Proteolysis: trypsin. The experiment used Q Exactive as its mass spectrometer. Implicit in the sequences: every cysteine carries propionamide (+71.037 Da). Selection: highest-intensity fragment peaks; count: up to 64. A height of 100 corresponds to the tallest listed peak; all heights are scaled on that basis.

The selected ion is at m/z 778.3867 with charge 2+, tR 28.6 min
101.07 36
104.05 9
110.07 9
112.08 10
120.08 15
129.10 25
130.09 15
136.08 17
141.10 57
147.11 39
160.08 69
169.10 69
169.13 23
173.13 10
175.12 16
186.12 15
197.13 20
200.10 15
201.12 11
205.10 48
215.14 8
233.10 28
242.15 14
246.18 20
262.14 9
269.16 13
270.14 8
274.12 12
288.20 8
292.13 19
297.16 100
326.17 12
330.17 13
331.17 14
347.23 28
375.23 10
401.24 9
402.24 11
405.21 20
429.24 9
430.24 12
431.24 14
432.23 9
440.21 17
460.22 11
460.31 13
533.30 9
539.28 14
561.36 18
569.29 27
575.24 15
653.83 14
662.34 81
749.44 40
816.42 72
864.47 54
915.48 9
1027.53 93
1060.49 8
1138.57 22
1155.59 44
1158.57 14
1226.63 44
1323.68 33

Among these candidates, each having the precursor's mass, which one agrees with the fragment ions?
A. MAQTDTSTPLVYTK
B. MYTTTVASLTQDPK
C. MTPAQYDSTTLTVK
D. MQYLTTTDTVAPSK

C, which is MTPAQYDSTTLTVK. The b and y ion matches total 1 for A, 1 for B, 14 for C and 1 for D.

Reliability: 0.99
Marked peaks: 297.16 -> internal-PAQ; 1027.53 -> y9; 662.34 -> y12++; 169.10 -> internal-PA; 141.10 -> internal-PA-CO; 864.47 -> y8; 205.10 -> a2; 1226.63 -> y11; 1155.59 -> y10; 749.44 -> y7; 147.11 -> y1; 101.07 -> imm Q; 1323.68 -> y12; 233.10 -> b2; 347.23 -> y3; 569.29 -> y10-H2O++; 129.10 -> y1-H2O; 1138.57 -> y10-NH3; 246.18 -> y2; 197.13 -> internal-TL-H2O; 292.13 -> internal-QY; 561.36 -> y5; 136.08 -> imm Y; 130.09 -> y1-NH3; 200.10 -> internal-AQ; 575.24 -> internal-PAQYD; 653.83 -> y12-NH3++; 460.31 -> y4; 460.22 -> internal-PAQY; 201.12 -> internal-TV; 173.13 -> internal-TV-CO; 375.23 -> y7++; 104.05 -> imm M; 215.14 -> internal-TL; 270.14 -> internal-TPA